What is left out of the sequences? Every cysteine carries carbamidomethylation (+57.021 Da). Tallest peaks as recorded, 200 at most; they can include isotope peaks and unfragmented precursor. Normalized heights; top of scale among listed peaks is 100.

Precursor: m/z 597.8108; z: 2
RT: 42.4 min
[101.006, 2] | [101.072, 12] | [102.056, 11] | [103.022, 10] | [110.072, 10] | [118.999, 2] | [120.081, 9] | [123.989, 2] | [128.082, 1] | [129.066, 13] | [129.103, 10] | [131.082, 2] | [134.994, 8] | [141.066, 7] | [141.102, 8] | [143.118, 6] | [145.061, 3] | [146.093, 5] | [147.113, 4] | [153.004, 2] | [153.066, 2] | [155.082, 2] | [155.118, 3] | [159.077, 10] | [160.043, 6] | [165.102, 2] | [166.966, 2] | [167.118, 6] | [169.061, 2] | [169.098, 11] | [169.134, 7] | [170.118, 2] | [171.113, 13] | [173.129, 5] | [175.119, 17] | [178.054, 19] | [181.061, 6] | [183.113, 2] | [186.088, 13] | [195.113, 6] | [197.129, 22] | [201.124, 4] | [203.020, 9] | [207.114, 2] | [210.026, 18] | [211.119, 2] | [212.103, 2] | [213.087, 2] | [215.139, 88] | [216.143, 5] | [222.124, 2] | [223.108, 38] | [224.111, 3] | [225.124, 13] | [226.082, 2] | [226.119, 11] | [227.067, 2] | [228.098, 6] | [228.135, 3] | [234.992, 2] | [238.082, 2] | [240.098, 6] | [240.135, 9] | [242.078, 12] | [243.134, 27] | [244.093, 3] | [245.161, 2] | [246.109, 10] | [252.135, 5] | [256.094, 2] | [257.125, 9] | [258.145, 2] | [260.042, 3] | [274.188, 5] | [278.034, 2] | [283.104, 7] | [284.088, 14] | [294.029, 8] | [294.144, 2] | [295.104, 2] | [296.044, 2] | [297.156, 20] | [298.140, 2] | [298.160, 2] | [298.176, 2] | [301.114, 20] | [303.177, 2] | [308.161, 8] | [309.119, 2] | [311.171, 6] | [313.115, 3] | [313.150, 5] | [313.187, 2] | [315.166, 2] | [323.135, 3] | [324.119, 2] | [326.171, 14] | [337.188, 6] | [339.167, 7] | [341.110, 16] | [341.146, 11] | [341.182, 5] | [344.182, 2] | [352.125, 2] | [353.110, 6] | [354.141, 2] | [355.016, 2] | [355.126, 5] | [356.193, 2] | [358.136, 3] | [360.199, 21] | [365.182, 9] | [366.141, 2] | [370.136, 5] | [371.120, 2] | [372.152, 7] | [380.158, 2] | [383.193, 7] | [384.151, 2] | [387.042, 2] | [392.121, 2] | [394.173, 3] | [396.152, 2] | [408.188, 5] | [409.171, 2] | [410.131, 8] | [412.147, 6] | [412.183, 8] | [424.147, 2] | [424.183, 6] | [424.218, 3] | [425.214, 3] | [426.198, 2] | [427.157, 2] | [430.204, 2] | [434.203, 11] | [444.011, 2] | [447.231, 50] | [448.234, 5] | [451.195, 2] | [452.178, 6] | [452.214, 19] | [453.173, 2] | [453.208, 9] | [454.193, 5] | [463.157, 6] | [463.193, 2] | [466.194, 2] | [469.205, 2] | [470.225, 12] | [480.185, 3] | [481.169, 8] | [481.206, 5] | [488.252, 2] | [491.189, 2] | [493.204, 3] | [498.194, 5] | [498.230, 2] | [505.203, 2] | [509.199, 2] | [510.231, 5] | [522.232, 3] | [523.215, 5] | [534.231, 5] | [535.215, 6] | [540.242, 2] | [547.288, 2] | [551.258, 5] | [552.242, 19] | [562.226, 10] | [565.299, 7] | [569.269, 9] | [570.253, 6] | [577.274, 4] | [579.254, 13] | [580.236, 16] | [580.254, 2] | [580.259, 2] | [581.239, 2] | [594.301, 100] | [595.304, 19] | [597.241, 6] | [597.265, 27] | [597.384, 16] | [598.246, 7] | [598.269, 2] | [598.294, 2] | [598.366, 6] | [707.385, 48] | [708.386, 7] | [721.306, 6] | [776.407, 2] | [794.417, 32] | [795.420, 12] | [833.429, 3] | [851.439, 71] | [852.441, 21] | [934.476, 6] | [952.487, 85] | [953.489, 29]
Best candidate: ELTGSLFSGQR
Estimated confidence: high, 99%
Alternative assignments: -
Molecular formula: C51H83N15O18
Calculated mass: 1193.6041 Da
Intensity explained: 47%
Bond coverage: 9 of 10
From protein: Zinc finger protein 28 homolog (ZFP28, Q8NHY6)
Protein's organism: Homo sapiens
Neutral mass: 1193.607 Da
Interpreted peaks: {"594.301": "y5", "215.139": "a2", "952.487": "y9", "851.439": "y8", "447.231": "y4", "707.385": "y6", "794.417": "y7", "953.489": "y9 13C", "243.134": "b2", "852.441": "y8 13C", "360.199": "y3", "595.304": "y5 13C", "175.119": "y1", "326.171": "b3-18", "186.088": "int. GQ", "225.124": "b2-18", "795.420": "y7 13C", "470.225": "b5-18", "101.072": "Q immonium", "102.056": "a1", "159.077": "int. TG", "246.109": "int. TGS", "120.081": "F immonium", "240.135": "int. GSL-18", "383.193": "b4-18", "708.386": "y6 13C", "141.066": "int. TG-18", "228.098": "int. TGS-18", "934.476": "y9-18", "448.234": "y4 13C", "216.143": "a2 13C", "173.129": "int. SL-28", "577.274": "y5-17", "201.124": "int. SL", "833.429": "y8-18", "145.061": "int. GS", "131.082": "int. TG-28", "344.182": "b3", "183.113": "int. SL-18", "776.407": "y7-18", "258.145": "int. GSL", "430.204": "y4-17", "303.177": "y2"}

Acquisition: Organism(s): Homo sapiens. enzyme=trypsin. Acquired with HCD fragmentation.